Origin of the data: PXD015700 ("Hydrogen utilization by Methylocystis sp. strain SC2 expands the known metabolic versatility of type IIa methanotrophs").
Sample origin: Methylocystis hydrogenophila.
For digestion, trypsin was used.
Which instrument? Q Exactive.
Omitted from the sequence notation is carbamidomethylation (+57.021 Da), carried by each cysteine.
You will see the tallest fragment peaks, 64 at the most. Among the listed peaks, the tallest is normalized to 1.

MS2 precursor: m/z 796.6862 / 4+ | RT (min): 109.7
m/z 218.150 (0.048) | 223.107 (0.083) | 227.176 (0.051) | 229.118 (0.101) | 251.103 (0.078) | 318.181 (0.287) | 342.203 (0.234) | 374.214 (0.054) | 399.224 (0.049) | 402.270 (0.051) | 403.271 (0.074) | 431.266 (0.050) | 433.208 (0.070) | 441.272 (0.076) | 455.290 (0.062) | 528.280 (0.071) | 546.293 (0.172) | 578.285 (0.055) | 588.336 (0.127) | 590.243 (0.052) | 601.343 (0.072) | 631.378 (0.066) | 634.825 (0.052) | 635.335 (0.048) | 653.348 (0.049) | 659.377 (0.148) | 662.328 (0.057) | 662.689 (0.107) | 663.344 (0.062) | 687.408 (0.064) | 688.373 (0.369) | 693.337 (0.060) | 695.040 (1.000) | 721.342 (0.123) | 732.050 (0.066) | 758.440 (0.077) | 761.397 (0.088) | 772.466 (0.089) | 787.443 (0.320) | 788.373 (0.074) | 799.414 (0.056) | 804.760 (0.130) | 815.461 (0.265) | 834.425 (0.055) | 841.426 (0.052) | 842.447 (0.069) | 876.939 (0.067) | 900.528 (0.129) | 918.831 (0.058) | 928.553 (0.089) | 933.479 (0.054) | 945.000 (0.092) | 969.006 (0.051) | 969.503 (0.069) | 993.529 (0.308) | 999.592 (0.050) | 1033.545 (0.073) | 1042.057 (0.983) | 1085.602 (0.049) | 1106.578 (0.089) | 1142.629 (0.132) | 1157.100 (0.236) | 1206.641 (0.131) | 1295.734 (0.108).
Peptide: FGIIDLIVTEPPGGAHRDPQAAIGAVGEALAK, probability 0.99
Mods: none | Calculated monoisotopic mass: 3182.7088 Da | Intensity explained: 68% | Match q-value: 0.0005 | Source protein: Acetyl-coenzyme A carboxylase carboxyl transferase subunit alpha (accA, A0ABX6EEH4) | Order not fixed by the main ion series: F1-I3, G13-D18, Q20-A21, G27-E28, A29-L30, A31-K32
Annotated peaks:
695.040	y22+++
1042.057	y22++
993.529	b19++
318.181	b3
815.461	y9
1157.100	y24++
342.203	IID internal
546.293	b5
659.377	b6
1206.641	y25++
804.760	y25+++
588.336	y6
1295.734	b12
662.689	b19+++
229.118	ID internal
945.000	b18++
1106.578	y23++
928.553	y10
772.466	b7
758.440	y8
441.272	DLIV internal
403.271	a4
1033.545	y22-NH3++
528.280	b5-H2O
842.447	y26+++
631.378	a6
687.408	y7
455.290	IIDL internal
402.270	y4
227.176	II internal
431.266	b4
999.592	y11
399.224	GIID internal
218.150	y2
Probably co-isolated: SYLDEILQSAQGGQLVSNLAQR (3+), giving b2 251.103, y3 374.214, y5 601.343, y6 688.373, b6 721.342, y7 787.443, b7 834.425, y8 900.528, y10 1085.602, y11 1142.629